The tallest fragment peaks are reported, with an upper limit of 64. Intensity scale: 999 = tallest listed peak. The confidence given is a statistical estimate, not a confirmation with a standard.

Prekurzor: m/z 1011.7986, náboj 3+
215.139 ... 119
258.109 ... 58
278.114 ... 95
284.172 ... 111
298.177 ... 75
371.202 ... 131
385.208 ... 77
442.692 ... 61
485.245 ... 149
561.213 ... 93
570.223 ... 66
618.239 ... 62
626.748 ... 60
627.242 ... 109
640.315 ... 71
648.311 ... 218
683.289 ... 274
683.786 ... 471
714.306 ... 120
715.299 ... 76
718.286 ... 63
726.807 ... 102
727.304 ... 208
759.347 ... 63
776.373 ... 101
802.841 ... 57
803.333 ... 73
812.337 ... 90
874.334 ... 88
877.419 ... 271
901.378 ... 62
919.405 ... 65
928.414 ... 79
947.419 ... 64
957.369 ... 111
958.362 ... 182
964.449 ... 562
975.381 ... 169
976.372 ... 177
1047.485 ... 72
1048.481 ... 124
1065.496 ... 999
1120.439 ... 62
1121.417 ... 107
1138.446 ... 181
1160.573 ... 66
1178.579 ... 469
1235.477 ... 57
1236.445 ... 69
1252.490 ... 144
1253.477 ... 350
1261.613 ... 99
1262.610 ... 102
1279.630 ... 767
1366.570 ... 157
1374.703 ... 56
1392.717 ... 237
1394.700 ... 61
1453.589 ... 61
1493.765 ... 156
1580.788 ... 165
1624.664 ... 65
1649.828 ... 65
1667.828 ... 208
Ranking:
* TPQNSADC[+57.0215]TYNLSSTLTLTSTQYNSHK with an M+1 precursor: 75%
* TPQNSADC[+57.0215]TYN[+0.9840]LSSTLTLTSTQYNSHK: 10%
Deamidation and a 13C precursor both add about 1 Da.
Fragment assignments, assuming the first: 284.17 [y2], 371.20 [y3], 485.25 [y4], 648.31 [y5], 776.37 [y6], 877.42 [y7], 964.45 [y8], 1065.50 [y9], 1178.58 [y10], 1279.63 [y11], 640.32 [y11^2], 1392.72 [y12], 1493.77 [y13], 1580.79 [y14], 1667.83 [y15], 714.31 [b7], 874.33 [b8], 975.38 [b9], 1138.45 [b10], 1252.49 [b11], 759.35 [y6-17], 947.42 [y8-17], 1047.49 [y9-18], 1048.48 [y9-17], 1160.57 [y10-18], 1261.61 [y11-18], 1262.61 [y11-17], 1374.70 [y12-18], 1649.83 [y15-18], 957.37 [b9-18], 958.36 [b9-17], 1120.44 [b10-18], 1121.42 [b10-17], 1235.48 [b11-17], 215.14 [internal TL], 278.11 [internal YN]

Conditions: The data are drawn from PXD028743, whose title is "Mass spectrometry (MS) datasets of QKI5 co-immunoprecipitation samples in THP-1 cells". The material is from Homo sapiens. The sample: strain: THP-1; material: nuclear lysate; treatment: anti-QKI5 immunoprecipitation. Protein digestion was performed with trypsin. Measured on Q Exactive (HCD).